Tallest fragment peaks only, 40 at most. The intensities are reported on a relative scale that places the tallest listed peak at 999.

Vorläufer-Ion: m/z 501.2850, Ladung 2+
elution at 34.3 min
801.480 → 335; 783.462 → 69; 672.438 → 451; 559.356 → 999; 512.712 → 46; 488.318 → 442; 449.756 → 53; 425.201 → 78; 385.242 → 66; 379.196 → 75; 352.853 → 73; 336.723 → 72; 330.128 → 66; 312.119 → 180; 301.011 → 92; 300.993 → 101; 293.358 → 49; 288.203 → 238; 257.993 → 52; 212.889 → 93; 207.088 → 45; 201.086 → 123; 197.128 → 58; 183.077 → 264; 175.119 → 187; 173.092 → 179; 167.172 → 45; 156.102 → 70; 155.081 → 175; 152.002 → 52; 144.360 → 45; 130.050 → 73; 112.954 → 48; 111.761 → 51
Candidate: EAELATVIR - 0.70; or EAELAK[+72.0211]LR - 0.20
More than one peptide fits the precursor and some of the fragments.
Neutral mass: 1000.555 Da
Fragment annotation (best match): 175.12 = y1; 288.20 = y2; 488.32 = y4; 559.36 = y5; 672.44 = y6; 336.72 = y6^2+; 801.48 = y7; 201.09 = b2; 330.13 = b3; 183.08 = b2-18; 312.12 = b3-18; 425.20 = b4-18; 173.09 = a2; 385.24 = int LATV

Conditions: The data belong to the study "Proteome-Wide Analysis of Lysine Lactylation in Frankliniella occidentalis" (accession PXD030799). The sample comes from Frankliniella sp. BIOUG14947-G11. Whole thrips ground in liquid nitrogen, urea lysis, TCA precipitation, trypsin digestion, anti-L-lactyllysine antibody immunoaffinity enrichment; nanoLC reversed-phase C18, 60 min gradient, Orbitrap data-dependent MS/MS (HCD). Recorded for this sample: material: whole insect; extract: anti-lactyllysine immunoaffinity enrichment. The proteins underwent trypsin digestion. MS instrument: Q Exactive HF | fragmentation: HCD.